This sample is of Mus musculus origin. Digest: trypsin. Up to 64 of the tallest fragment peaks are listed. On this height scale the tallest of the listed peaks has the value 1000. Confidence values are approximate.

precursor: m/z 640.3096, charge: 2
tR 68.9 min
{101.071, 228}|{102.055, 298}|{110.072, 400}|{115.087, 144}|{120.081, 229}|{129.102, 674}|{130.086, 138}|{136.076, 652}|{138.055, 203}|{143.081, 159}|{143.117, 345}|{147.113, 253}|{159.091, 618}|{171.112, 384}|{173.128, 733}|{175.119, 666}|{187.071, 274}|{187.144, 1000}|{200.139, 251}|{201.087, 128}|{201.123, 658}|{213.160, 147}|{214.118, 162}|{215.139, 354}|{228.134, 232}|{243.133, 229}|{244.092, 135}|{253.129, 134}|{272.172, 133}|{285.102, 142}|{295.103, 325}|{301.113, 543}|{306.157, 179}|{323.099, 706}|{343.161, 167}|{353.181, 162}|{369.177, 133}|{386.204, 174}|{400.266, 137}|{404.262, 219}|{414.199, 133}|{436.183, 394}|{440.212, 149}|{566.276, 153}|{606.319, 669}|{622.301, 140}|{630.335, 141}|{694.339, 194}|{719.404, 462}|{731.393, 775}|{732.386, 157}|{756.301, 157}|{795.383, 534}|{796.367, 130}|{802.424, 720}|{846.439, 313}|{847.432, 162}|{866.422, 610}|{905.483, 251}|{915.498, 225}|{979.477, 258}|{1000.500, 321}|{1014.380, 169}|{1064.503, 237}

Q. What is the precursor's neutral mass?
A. In daltons, 1278.605, from (m/z − 1.00728) × 2.

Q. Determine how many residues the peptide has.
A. Residues: 11.

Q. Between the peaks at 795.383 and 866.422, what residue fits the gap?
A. They sit 71.039 apart, and that matches alanine (A) (residue mass 71.037).

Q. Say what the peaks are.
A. y1 175.119, y2 306.157, y4 566.276, y5 694.339, y6 795.383, y7 866.422, b2 187.071, b3 301.113, b4 414.199, y5-CH4SO 630.335, y7-CH4SO 802.424, a4 386.204, immonium Q 101.071

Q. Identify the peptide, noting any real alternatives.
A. {"ADNLATQM[Oxidation]LMR": "probable, 85%", "ADNLATQMLM[Oxidation]R": "outside chance, 15%"}
The fragments leave the site open.

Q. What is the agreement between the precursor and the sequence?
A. By calculation the m/z is 640.3103, which means an error of -1.1 ppm.

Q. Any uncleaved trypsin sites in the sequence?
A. There are none.

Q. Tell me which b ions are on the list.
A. b2, b3 and b4.

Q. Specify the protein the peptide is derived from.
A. Sarcalumenin (Srl, Q7TQ48), residues 256 to 266.